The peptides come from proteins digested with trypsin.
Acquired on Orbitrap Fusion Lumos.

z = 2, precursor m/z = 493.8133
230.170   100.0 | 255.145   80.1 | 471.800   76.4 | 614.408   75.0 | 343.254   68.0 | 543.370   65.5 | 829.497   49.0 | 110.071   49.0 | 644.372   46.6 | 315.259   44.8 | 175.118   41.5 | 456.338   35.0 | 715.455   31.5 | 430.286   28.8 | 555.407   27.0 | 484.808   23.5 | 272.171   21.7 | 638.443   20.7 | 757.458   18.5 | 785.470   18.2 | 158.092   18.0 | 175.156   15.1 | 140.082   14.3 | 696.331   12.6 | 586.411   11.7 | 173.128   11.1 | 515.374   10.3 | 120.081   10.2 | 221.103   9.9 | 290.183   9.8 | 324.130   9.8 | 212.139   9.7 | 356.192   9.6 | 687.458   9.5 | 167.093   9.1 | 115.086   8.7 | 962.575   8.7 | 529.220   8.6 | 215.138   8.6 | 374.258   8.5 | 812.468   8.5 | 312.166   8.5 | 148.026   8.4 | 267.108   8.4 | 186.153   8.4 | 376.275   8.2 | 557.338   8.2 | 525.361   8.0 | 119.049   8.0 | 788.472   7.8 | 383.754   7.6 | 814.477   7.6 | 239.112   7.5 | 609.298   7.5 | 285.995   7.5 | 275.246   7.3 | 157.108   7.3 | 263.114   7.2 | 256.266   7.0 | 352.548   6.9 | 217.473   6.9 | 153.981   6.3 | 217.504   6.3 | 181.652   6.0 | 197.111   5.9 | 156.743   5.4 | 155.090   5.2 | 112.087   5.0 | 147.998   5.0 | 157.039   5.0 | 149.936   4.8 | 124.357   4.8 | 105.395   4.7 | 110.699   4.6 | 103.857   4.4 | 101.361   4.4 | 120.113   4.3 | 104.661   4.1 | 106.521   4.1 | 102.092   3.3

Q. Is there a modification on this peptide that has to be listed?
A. Yes, it has a TMT 6/10/11-plex tag on the N-terminus.

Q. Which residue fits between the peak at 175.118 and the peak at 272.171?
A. It works out to 97.053, which fits proline (P) (residue mass 97.053).

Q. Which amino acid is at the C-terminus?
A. Arginine (R)

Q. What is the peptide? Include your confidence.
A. (tmt)-ISLATPR
Est. probability: 0.95

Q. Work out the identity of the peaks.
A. 230.17 whole tag; 255.15 y(2)-NH3; 614.41 b(4); 343.25 b(1); 543.37 b(3); 644.37 y(6); 315.26 a(1); 175.12 y(1); 715.46 b(5); 430.29 b(2); 484.81 p-H2O^2; 272.17 y(2); 158.09 y(1)-NH3; 586.41 a(4); 515.37 a(3); 356.19 y(3)-NH3; 687.46 a(5); 557.34 y(5); 525.36 b(3)-H2O; 157.11 y(1)-H2O; 112.09 Imm-R-NH3

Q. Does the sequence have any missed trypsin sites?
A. Missed cleavages: none.

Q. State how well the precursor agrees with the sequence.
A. Expected m/z 493.8134; deviation -0.3 ppm.

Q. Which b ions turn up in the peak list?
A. b1, b2, b3, b4 and b5.